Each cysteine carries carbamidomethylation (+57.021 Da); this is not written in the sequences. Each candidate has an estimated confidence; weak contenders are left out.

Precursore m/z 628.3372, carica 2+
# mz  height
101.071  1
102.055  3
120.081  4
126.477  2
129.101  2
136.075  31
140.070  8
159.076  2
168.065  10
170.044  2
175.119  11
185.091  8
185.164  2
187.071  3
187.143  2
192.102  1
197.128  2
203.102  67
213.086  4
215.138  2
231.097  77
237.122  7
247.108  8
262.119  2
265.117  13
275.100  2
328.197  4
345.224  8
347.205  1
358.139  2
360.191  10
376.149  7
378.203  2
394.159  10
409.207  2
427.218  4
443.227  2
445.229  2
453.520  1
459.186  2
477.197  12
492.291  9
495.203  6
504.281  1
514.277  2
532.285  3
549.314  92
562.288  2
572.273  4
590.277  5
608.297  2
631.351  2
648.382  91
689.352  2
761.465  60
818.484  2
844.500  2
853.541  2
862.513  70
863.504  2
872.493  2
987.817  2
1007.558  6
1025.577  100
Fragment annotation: y1 +R at 175.119; y3 +GL at 345.224; y4 +F at 492.291; y5 +G at 549.314; y6 +V at 648.382; y7 +L at 761.465; y8 +T at 862.513; y9 +Y at 1025.577; b2 +TE at 231.097; b3 +Y at 394.159; b4 +T at 495.203; b5 +L at 608.297; y3-17 at 328.197; y5-17 at 532.285; y6-17 at 631.351; y8-18 at 844.500; y9-18 at 1007.558; y9-18^2 at 504.281; b2-18 at 213.086; b3-18 at 376.149; b4-18 at 477.197; b5-18 at 590.277; b6-18 at 689.352; a2 at 203.102; TL-28 internal at 187.143; TL-18 internal at 197.128; TL internal at 215.138; YT-28 internal at 237.122; YT-18 internal at 247.108; GFG internal at 262.119; YT internal at 265.117; YTL-18 internal at 360.191; YTL internal at 378.203; Imm-E at 102.055; Imm-F at 120.081; Imm-Y at 136.075
Peptide: TEYTLVGFGLR (0.99)
Modifications: none | Theoretical neutral mass: 1254.6608 Da | Error: -0.8 ppm | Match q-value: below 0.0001 | Residues whose order the peaks leave open: T1-E2, G9-L10

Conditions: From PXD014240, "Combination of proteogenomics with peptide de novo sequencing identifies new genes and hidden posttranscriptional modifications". Taxonomy: Sordaria macrospora. The sample: strain: R19027 (wild type); genotype: wild type; genome: PRJNA391581; material: mycelium; time: 7 days; medium: BMM liquid medium; method: trypsin digestion, pH 8. Digestion was done with trypsin.